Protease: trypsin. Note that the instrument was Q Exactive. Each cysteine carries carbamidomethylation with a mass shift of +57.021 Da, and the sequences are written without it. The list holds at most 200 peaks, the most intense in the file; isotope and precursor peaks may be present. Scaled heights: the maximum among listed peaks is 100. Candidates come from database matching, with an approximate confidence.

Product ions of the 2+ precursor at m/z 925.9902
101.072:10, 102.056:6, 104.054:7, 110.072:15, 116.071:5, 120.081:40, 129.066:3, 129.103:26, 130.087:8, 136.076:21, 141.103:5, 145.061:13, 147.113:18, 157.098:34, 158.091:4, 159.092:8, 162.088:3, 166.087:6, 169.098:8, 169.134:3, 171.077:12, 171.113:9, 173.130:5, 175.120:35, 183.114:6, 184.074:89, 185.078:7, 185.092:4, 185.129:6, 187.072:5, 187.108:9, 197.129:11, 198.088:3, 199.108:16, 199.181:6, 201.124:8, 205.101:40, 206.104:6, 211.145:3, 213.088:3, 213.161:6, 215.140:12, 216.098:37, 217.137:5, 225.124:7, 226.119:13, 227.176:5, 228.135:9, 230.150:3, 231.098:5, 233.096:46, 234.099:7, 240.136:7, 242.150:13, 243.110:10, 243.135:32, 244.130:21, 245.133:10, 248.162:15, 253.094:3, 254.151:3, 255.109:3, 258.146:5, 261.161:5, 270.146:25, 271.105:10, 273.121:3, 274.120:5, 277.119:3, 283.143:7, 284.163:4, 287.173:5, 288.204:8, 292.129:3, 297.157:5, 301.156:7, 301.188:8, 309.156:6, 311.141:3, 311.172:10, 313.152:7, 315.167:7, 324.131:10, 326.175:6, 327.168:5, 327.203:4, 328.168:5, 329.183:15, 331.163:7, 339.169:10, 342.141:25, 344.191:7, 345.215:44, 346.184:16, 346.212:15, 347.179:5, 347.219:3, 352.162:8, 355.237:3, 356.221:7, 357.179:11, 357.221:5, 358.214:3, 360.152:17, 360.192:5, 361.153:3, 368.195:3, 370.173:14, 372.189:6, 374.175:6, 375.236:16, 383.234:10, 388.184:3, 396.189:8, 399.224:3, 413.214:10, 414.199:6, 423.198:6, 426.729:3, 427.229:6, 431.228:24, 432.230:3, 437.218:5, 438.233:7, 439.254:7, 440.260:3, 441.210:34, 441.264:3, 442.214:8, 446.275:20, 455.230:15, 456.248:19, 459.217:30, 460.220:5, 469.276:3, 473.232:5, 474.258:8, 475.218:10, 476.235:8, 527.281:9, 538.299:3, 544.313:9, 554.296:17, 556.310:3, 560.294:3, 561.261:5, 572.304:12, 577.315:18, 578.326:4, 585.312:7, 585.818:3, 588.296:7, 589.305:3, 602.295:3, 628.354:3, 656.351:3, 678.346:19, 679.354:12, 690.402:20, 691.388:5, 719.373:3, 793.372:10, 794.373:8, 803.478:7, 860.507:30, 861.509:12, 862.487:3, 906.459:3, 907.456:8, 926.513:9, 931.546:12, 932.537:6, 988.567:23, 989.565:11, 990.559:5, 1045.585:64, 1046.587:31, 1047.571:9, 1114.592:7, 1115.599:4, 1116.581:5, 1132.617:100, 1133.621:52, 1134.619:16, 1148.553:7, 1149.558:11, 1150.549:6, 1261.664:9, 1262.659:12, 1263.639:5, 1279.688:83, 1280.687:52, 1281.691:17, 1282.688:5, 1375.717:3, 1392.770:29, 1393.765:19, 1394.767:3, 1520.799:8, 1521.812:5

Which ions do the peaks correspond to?
mz,ion
101.072,internal-GA-28
104.054,imm M
120.081,imm F
129.066,internal-GA
129.103,internal-GV-28
145.061,b2
157.098,internal-GV
158.091,y1-17
169.098,internal-VS-18
171.113,internal-GL
173.130,internal-SL-28
175.120,y1
183.114,internal-SL-18
185.129,internal-AL
187.108,internal-VS
198.088,internal-SGA-18
199.181,internal-LL-28
201.124,internal-SL
216.098,internal-SGA
217.137,internal-LM-28
226.119,b3-18
227.176,internal-LL
242.150,internal-GAL
243.110,internal-GGAG
244.130,b3
245.133,internal-LM
261.161,internal-LF
273.121,internal-SGGA
274.120,internal-FSG-18
288.204,y2
292.129,internal-FSG
313.152,b4-18
315.167,internal-VSGA
329.183,internal-SGAL
331.163,b4
355.237,internal-AGLL
358.214,y3-17
360.192,a5
370.173,b5-18
375.236,y3
388.184,b5
431.228,a6
432.230,a6 M+1
441.210,b6-18
442.214,b6-18 M+1
446.275,y4
459.217,b6
460.220,b6 M+1
544.313,a7
554.296,b7-18
560.294,y5-17
572.304,b7
577.315,y5
690.402,y6
719.373,b8
803.478,y7
860.507,y8
861.509,y8 M+1
931.546,y9
988.567,y10
989.565,y10 M+1
1045.585,y11
1046.587,y11 M+1
1132.617,y12
1133.621,y12 M+1
1134.619,y12 M+2
1261.664,y13-18
1262.659,y13-17
1279.688,y13
1280.687,y13 M+1
1281.691,y13 M+2
1282.688,y13 M+3
1392.770,y14
1393.765,y14 M+1
1394.767,y14 M+2

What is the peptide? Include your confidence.
SGVSGALFSGGAGLLMASLR [0.99]

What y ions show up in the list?
y1, y2, y3, y4, y5, y6, y7, y8, y9, y10, y11, y12, y13 and y14.

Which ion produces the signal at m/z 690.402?
What appears at m/z 690.402 is y6, namely the last 6 residues (LMASLR), charge 1+.

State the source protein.
NADH-ubiquinone oxidoreductase 21.3 kDa subunit (B13D24.010, P25710), residues 18 to 37.